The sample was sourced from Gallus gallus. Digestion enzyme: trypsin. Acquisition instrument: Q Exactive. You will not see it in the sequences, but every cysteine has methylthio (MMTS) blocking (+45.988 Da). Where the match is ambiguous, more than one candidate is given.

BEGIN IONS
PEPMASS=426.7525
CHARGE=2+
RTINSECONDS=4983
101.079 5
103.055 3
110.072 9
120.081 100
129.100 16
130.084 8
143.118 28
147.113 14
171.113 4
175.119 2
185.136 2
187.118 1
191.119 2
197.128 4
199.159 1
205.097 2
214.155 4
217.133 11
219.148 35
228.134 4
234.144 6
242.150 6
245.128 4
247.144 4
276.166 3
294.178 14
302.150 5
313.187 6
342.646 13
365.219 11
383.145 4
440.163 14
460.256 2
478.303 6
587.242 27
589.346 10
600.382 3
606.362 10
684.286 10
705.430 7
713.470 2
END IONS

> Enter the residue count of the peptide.
It has 7 residues.

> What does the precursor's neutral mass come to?
851.490 Da; that is (m/z − 1.00728) times 2.

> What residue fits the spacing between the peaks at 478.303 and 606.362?
The two peaks differ by 128.059; this matches glutamine (Q), residue mass 128.059.

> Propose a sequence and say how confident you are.
FVQLAFK 99%

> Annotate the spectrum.
120.08 imm F, 147.11 y1, 214.16 int QL-CO, 219.15 a2, 228.13 int VQ, 242.15 int QL, 247.14 b2, 294.18 y2, 313.19 int QLA, 365.22 y3, 460.26 int QLAF, 478.30 y4, 606.36 y5, 705.43 y6

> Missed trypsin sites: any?
None present.

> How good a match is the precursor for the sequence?
Theoretical m/z = 426.7525, thus error = -0.1 ppm.

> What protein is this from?
Phosphoglucomutase-2 (RCJMB04_33e1, Q5ZHU2), residues 259 to 265 (shared; other genes: 1).